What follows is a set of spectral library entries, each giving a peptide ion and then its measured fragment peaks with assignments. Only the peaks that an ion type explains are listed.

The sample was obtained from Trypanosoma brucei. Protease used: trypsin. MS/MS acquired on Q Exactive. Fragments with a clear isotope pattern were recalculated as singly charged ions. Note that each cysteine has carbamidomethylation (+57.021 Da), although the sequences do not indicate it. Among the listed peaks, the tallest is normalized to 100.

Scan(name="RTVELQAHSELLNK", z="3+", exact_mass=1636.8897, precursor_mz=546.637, mz=[1637.90, 1491.78, 1377.75, 1264.67, 1247.65, 1236.67, 1151.58, 1133.57, 1123.59, 1022.54, 1004.53, 935.51, 911.50, 907.51, 840.46, 798.45, 770.45, 727.41, 703.40, 599.35, 486.27, 330.17, 261.16, 244.13, 201.12, 183.11, 173.13, 147.11, 130.09, 129.10, 110.07, 101.07], rel_int=[92, 18, 14, 78, 38, 19, 100, 58, 16, 31, 15, 31, 8, 17, 21, 42, 21, 22, 18, 18, 26, 12, 24, 9, 28, 8, 53, 25, 20, 61, 40, 13], label=["prec", "b13", "b12", "b11", "b11-NH3", "a11", "b10", "b10-H2O", "a10", "b9", "b9-H2O", "b8", "y8", "a8", "y7", "b7", "a7", "b6", "y6", "b5", "b4", "int TVE", "y2", "y2-NH3", "int TV", "int TV-H2O", "int TV-CO", "y1", "y1-NH3", "y1-H2O", "immonium H", "immonium Q"])
P(correct): 0.99

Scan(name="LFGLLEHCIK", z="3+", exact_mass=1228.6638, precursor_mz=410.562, mz=[969.52, 912.50, 799.41, 686.33, 668.32, 557.29, 540.22, 427.14, 420.23, 380.19, 318.18, 298.10, 284.20, 267.11, 261.16, 260.20, 243.13, 233.17, 227.18, 215.14, 205.10, 199.18, 177.10, 171.11, 147.11, 143.12, 130.09, 129.10, 120.08, 110.07, 102.06], rel_int=[34, 12, 54, 35, 11, 28, 9, 8, 19, 4, 12, 9, 4, 4, 3, 3, 5, 31, 2, 5, 13, 5, 4, 14, 13, 37, 8, 11, 100, 8, 3], label=["y8", "y7", "y6", "y5", "y5-H2O", "y4", "int LEHC", "int EHC", "y3", "int LEH", "b3", "int HC", "int GLL", "int EH", "b2", "y2", "int LE", "a2", "int LL", "int LE-CO", "int FG", "int LL-CO", "int FG-CO", "int GL", "y1", "int GL-CO", "y1-NH3", "y1-H2O", "immonium F", "immonium H", "immonium E"])
P(correct): 0.99